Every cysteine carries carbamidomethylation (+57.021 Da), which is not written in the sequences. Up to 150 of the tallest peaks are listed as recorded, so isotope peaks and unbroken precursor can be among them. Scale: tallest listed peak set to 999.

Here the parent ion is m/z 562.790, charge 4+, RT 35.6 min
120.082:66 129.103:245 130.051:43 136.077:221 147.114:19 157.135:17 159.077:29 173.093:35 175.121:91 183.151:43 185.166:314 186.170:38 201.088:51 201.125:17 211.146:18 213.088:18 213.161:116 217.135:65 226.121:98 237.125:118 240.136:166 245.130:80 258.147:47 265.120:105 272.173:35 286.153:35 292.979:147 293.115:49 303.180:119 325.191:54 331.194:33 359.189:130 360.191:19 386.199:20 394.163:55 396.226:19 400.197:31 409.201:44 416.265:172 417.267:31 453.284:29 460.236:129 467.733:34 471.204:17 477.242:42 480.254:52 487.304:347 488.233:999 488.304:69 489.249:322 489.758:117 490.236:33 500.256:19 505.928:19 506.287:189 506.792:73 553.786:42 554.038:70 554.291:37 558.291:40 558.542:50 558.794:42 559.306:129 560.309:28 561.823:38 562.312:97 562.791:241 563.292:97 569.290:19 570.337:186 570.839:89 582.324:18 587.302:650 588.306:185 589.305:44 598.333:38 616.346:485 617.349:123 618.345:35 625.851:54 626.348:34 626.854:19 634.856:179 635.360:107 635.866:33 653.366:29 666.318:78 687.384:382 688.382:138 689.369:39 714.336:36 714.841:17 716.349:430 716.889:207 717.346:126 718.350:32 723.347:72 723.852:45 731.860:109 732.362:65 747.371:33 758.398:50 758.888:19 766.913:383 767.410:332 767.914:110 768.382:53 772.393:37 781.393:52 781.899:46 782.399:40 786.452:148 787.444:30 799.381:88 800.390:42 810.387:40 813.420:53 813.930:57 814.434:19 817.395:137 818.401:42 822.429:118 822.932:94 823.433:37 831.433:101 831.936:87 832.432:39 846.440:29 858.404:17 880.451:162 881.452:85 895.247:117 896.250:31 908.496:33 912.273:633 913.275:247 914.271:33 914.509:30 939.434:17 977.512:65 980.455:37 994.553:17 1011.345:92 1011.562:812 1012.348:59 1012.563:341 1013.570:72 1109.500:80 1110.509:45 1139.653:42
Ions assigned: {"136.08": "imm Y", "173.09": "AE-CO internal", "175.12": "y1", "201.09": "AE internal", "226.12": "PQ internal", "237.13": "TY-CO internal", "240.14": "EK-H2O internal", "258.15": "EK internal", "265.12": "TY internal", "286.15": "y2-NH3", "293.12": "YE internal", "303.18": "y2", "325.19": "PQV internal", "331.19": "a3", "359.19": "b3", "360.19": "b3 13C", "394.16": "ETY internal", "396.23": "PQVA internal", "400.20": "b7-H2O 2+", "409.20": "b7 2+", "416.27": "y3", "417.27": "y3 13C", "453.28": "KPQV internal", "460.24": "a4", "471.20": "b4-NH3", "487.30": "y4", "488.23": "b4", "488.30": "y4 13C", "506.29": "y9 2+", "506.79": "y9 2+ 13C", "558.29": "parent-H2O 4+", "558.54": "parent-NH3 4+", "558.79": "parent-NH3 4+ 13C", "559.31": "a5", "560.31": "a5 13C", "562.79": "parent 4+", "569.29": "b5-H2O", "570.34": "y10 2+", "570.84": "y10 2+ 13C", "587.30": "b5", "588.31": "b5 13C", "589.31": "b5 13C2", "598.33": "y5-H2O", "616.35": "y5", "617.35": "y5 13C", "625.85": "y11-H2O 2+", "626.35": "y11-H2O 2+ 13C", "626.85": "y11-H2O 2+ 13C2", "634.86": "y11 2+", "635.36": "y11 2+ 13C", "635.87": "y11 2+ 13C2", "687.38": "y6", "688.38": "y6 13C", "716.35": "b6", "717.35": "b6 13C", "718.35": "b6 13C2", "723.35": "b12-NH3 2+", "723.85": "b12-NH3 2+ 13C", "731.86": "b12 2+", "732.36": "b12 2+ 13C", "758.40": "y13-NH3 2+", "766.91": "y13 2+", "767.41": "y13 2+ 13C", "767.91": "y13 2+ 13C2", "772.39": "b13-H2O 2+", "781.39": "b13 2+", "781.90": "b13 2+ 13C", "782.40": "b13 2+ 13C2", "786.45": "y7", "799.38": "b7-H2O", "800.39": "b7-H2O 13C", "817.40": "b7", "818.40": "b7 13C", "822.43": "y14-H2O 2+", "822.93": "y14-H2O 2+ 13C", "823.43": "y14-H2O 2+ 13C2", "831.43": "y14 2+", "831.94": "y14 2+ 13C", "832.43": "y14 2+ 13C2", "914.51": "y8", "980.46": "b8", "1011.56": "y9", "1012.56": "y9 13C", "1013.57": "y9 13C2", "1109.50": "b9", "1110.51": "b9 13C", "1139.65": "y10"}
Likeliest peptide: RAMEVETYEKPQVAEALQR
Match confidence: 90%
Runners-up: none
Monoisotopic mass: 2247.1318 Da
Intensity explained: 70%
Backbone bonds with an ion: 16 of 18
Stretches of unproven order: R1-M3

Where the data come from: Sample origin: Homo sapiens. Fragmented by HCD.